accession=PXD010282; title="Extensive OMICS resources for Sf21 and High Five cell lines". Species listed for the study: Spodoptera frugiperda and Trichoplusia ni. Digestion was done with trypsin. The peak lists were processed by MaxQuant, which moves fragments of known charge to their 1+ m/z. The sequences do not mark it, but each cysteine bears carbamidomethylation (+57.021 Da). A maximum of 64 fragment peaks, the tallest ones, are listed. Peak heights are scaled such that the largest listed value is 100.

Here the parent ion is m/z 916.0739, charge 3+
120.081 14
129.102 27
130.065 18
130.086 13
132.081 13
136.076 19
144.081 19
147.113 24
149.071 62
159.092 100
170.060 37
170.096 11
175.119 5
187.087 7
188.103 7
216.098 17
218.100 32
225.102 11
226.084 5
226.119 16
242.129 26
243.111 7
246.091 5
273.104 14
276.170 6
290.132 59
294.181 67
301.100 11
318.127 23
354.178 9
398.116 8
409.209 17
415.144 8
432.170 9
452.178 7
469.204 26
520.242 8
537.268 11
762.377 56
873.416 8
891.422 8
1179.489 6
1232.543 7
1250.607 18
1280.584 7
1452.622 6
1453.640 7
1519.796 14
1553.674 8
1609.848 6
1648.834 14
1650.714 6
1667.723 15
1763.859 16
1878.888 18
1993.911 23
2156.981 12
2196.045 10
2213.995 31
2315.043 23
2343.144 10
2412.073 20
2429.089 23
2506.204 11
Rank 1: WMNTGYDDDELRPYVEPQQDFK (confidence 0.99)
Modified residues: none | Theoretical neutral mass: 2745.2017 Da | Precursor mass error: -0.7 ppm | Share of listed intensity explained: 66% | Bonds covered: 16 of 21 | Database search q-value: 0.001 | Observed mass: 2745.200 Da | Residues whose order the peaks leave open: W1-M2, L11-R12, P13-V15, P17-Q18
Fragment ions: 120.081 immonium F, 129.102 y1-H2O, 130.086 y1-NH3, 136.076 immonium Y, 147.113 y1, 159.092 immonium W, 188.103 NT-CO internal, 216.098 NT internal, 226.119 PQ internal, 246.091 MN internal, 276.170 y2-H2O, 290.132 a2, 294.181 y2, 318.127 b2, 354.178 PQQ internal, 409.209 y3, 415.144 b3-NH3, 432.170 b3, 469.204 PQQD internal, 520.242 y4-NH3, 537.268 y4, 762.377 y6, 873.416 y7-H2O, 891.422 y7, 1250.607 y10, 1519.796 y12, 1648.834 y13, 1763.859 y14, 1878.888 y15, 1993.911 y16, 2156.981 y17, 2213.995 y18, 2315.043 y19, 2412.073 y20-NH3, 2429.089 y20